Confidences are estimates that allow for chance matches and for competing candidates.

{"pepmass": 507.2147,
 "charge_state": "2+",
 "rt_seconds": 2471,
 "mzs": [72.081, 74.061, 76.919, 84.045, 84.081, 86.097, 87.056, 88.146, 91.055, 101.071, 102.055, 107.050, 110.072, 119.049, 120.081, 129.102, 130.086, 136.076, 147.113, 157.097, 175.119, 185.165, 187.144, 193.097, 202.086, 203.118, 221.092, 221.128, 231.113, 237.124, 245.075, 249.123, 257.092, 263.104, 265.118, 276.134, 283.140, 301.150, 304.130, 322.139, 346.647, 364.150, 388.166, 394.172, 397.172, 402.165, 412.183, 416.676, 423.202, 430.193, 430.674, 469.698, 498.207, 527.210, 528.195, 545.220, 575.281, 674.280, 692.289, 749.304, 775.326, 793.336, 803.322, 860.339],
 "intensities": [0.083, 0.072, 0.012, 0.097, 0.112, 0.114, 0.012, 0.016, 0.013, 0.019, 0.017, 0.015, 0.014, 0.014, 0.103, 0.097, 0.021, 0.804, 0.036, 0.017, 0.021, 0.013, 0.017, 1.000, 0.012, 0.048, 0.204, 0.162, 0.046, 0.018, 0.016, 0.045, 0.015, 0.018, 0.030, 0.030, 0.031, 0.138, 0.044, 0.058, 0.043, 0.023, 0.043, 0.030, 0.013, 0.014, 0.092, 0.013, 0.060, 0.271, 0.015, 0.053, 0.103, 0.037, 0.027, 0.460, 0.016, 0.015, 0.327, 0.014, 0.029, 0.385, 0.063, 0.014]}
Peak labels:
193.097  a2
136.076  imm(Y)
545.220  y5
793.336  y7
692.289  y6
430.193  y4
221.092  b2
221.128  internal TF-CO
301.150  y3
84.081  imm(K-NH3)
498.207  prec-H2O(2+)
120.081  imm(F)
84.045  imm(E-H2O)
129.102  y1-H2O
412.183  y4-H2O
74.061  imm(T)
322.139  b3
469.698  y8-H2O(2+)
231.113  internal TF-H2O
249.123  internal TF
304.130  b3-H2O
346.647  y6(2+)
388.166  y7-H2O(2+)
527.210  y5-H2O
147.113  y1
283.140  y3-H2O
265.118  internal YT
775.326  y7-H2O
528.195  y5-NH3
364.150  internal TFD
130.086  y1-NH3
263.104  internal FD
237.124  internal YT-CO
102.055  imm(E)
245.075  internal DE
674.280  y6-H2O
397.172  y7(2+)
Peptide: GYTFDEN(-nh3)GK
Match probability: 75%
Competing matches: something else (25%)
Neutral mass: 1012.415 Da

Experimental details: The biological source of the sample is Segatella baroniae B14. The sample: strain: B14; material: cells; medium: M2-B. Enzymatic digestion was performed using trypsin. Tandem mass spectra were obtained on Q Exactive HF by means of HCD fragmentation.